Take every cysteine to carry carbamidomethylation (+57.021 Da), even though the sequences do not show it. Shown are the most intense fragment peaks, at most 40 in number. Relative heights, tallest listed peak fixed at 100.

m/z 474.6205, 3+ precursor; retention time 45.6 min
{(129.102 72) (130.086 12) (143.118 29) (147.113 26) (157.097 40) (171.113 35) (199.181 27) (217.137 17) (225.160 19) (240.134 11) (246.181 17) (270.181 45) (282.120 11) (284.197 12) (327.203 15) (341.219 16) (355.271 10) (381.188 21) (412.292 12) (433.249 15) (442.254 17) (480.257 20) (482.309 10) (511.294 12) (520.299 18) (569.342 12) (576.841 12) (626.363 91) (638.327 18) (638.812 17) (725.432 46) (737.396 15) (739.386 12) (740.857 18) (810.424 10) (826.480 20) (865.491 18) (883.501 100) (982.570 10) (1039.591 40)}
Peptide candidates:
1. VGIIGVGTVGSHVVK [confident]
Modifications: none; Monoisotopic mass: 1420.8402 Da; Share of listed intensity explained: 79%; Bond coverage: 12 of 14; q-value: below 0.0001; Measured neutral mass: 1420.840 Da
Fragment ions:
m/z 129.102: a_2
m/z 130.086: y_1-NH3
m/z 143.118: internal-GI-CO
m/z 147.113: y_1
m/z 157.097: b_2
m/z 171.113: internal-GI
m/z 246.181: y_2
m/z 270.181: b_3
m/z 282.120: internal-GSH
m/z 284.197: internal-GII
m/z 327.203: internal-IGVG
m/z 341.219: internal-GIIG
m/z 381.188: internal-VGSH
m/z 433.249: y_9-H2O++
m/z 442.254: y_9++
m/z 482.309: y_4
m/z 511.294: y_11-H2O++
m/z 520.299: y_11++
m/z 569.342: y_5
m/z 576.841: y_12++
m/z 626.363: y_6
m/z 725.432: y_7
m/z 826.480: y_8
m/z 865.491: y_9-H2O
m/z 883.501: y_9
m/z 982.570: y_10
m/z 1039.591: y_11

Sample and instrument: Species in the dataset: Sulfurospirillum multivorans and Sulfurospirillum cavolei NBRC 109482. The sample: material: cells; extract: crude extract, short SDS gel cleanup. The protein sample was treated with trypsin for digestion. Spectra were acquired by HCD fragmentation; the instrument was Orbitrap Fusion.